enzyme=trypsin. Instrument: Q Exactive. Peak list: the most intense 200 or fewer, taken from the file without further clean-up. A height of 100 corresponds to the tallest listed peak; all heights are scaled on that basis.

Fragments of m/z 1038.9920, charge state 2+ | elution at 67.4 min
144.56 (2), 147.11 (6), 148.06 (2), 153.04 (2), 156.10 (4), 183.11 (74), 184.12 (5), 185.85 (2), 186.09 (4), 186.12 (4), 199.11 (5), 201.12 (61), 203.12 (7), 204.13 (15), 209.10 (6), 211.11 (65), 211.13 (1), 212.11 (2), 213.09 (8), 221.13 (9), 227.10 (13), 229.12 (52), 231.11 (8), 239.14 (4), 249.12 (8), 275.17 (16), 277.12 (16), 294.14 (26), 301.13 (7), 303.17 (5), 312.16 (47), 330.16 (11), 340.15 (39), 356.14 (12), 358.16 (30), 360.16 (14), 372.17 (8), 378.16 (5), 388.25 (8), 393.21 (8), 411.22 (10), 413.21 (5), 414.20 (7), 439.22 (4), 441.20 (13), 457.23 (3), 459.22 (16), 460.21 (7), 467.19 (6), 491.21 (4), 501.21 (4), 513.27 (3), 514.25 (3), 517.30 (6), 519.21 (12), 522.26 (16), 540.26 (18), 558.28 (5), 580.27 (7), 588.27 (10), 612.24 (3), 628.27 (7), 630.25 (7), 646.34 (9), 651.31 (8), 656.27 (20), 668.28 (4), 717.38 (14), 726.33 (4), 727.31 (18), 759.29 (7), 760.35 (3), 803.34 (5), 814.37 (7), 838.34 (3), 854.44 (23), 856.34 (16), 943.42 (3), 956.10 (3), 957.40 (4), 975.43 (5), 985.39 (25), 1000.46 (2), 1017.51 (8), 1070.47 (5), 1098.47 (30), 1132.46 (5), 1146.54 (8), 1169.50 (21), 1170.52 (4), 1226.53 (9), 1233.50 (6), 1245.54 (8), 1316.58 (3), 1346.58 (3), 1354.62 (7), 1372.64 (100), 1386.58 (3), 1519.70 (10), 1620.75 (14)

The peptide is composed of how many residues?
18 residues long.

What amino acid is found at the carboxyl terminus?
Lysine, i.e. K.

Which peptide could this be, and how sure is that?
EVEVTFPEEYHAEELAGK [99%]

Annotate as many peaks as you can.
y1 (147.11), y2-H2O (186.12), internal PE-CO (199.11), a2 (201.12), y2 (204.13), internal HA (209.10), b2-H2O (211.11), b2-H2O isotope (212.11), internal TF-CO (221.13), internal PE (227.10), b2 (229.12), internal TF-H2O (231.11), internal TF (249.12), y3 (275.17), internal YH (301.13), a3 (330.16), b3-H2O (340.15), internal PEE (356.14), b3 (358.16), internal YHA (372.17), y4 (388.25), b4-H2O (439.22), b4 (457.23), internal HAEE (467.19), internal EYHA (501.21), y5 (517.30), internal PEEY (519.21), b5-H2O (540.26), b5 (558.28), y6 (646.34), internal PEEYH (656.27), y7 (717.38), internal PEEYHA (727.31), y13++ (760.35), y8 (854.44), y9 (1017.51), y10 (1146.54), y12-H2O (1354.62), y12 (1372.64), y13 (1519.70), y14 (1620.75)

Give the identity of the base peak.
The ion y12 accounts for m/z 1372.64: the last 12 residues (PEEYHAEELAGK), charge 1+.

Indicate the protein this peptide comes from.
Trigger factor (tig, A0A0B6AMQ8), residues 214 to 231.